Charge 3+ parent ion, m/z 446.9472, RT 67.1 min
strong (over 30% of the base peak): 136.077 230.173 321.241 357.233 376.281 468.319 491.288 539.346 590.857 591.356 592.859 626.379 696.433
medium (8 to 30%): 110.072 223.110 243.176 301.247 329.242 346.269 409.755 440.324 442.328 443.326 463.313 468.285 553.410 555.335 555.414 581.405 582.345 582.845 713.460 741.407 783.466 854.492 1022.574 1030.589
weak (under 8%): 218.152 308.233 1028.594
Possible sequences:
1. [+229.1629]-VRLDSYK[+229.1629]: secure
Molecular formula: C55[13C]8H105N13[15N]2O16 | Calculated monoisotopic mass: 1337.8073 Da | Mass error: +9.3 ppm | Share of listed intensity explained: 59% | Backbone bonds with an ion: 6 of 6 | From protein: Pyruvate:ferredoxin oxidoreductase (Dhaf_0054, B8FY18) | Residues: 1162-1168 | Measured neutral mass: 1337.820 Da | Residues whose order the peaks leave open: none
Fragment annotation:
* 136.077 = immonium Y
* 230.173 = whole tag
* 243.176 = b2++
* 301.247 = a1
* 329.242 = b1
* 357.233 = b4++
* 376.281 = y1
* 468.319 = b2-NH3
* 539.346 = y2
* 581.405 = b3-NH3
* 626.379 = y3
* 696.433 = b4-NH3
* 713.460 = b4
* 741.407 = y4
* 783.466 = b5-NH3
* 854.492 = y5

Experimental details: Biological source: Desulfitobacterium hafniense DCB-2. Recorded for this sample: strain: DCB-2; material: cells; extract: OFF-Gel peptide fraction; fraction: 12. Digestion of the proteins employed trypsin. Peptides were fragmented with HCD and the spectra were recorded on Orbitrap Fusion Lumos.